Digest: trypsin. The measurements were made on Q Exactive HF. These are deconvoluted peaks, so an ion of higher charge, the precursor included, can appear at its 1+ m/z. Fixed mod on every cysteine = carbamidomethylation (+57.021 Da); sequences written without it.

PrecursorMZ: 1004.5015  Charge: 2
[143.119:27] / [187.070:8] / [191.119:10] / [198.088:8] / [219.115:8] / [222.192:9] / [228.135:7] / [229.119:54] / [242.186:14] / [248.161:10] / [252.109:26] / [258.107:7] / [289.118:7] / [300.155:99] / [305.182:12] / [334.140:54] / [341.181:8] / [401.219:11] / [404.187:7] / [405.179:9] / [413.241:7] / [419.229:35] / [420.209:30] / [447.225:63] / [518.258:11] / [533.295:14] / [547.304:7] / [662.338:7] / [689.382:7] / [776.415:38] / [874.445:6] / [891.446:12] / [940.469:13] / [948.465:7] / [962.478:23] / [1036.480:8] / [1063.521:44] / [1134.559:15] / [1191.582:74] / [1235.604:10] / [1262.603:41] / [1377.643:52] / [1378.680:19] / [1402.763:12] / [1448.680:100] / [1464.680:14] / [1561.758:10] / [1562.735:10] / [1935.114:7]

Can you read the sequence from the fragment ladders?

A neutral mass of 2006.988 Da follows from the precursor at m/z 1004.5015 with charge 2+.

y series, C-terminal end first, starting from the mass of water plus a proton (19.018):
y2 248.161: +229.143 = tentatively K + T, order unknown
y3 305.182: +57.021 = G
y4 420.209: +115.027 = D
y5 533.295: +113.086 = L/I
y ion 689.382: +156.087 = tentatively R, or G + V, order unknown
y ion 776.415: +87.033 = S
y ion 891.446: +115.031 = D
y ion 962.478: +71.032 = A
y ion 1063.521: +101.043 = T
y ion 1134.559: +71.038 = A
y ion 1191.582: +57.023 = G
y ion 1262.603: +71.021 = A
y ion 1377.643: +115.040 = a gap consistent with D
y ion 1448.680: +71.037 = A
y ion 1561.758: +113.078 = L/I
MH+ minus the last y ion: 446.24 = a stretch of undetermined residues

b ions in order from the N-terminus, measured from a proton (1.007):
b2 229.119: +228.112 = tentatively D + L/I, or E + V, or M + P, order unknown
b3 300.155: +71.036 = A
b4 447.225: +147.070 = F
b ion 874.445: +427.220 = a stretch of undetermined residues

From these steps alone: [228.112]AFLA[115.040]AGATADS[156.087]LDG[229.143]. Any L could be I.

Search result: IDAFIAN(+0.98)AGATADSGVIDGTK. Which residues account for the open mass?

Gap 228.112 -> ID (228.111)
Gap 115.040 -> N(+0.98) (115.027)
Gap 156.087 -> GV (156.090)
Gap 229.143 -> TK (229.143)
The peptide's calculated mass is 2006.980 Da.

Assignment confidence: 99%
Labelled peaks: 187.070 int DA, 229.119 b2, 248.161 y2, 258.107 int AN(+0.98)A, 300.155 b3, 305.182 y3, 334.140 int DAF, 419.229 a4, 420.209 y4, 447.225 b4, 533.295 y5, 689.382 y7, 776.415 y8, 874.445 b9, 891.446 y9, 962.478 y10, 1063.521 y11, 1134.559 y12, 1191.582 y13, 1262.603 y14, 1377.643 y15, 1448.680 y16, 1561.758 y17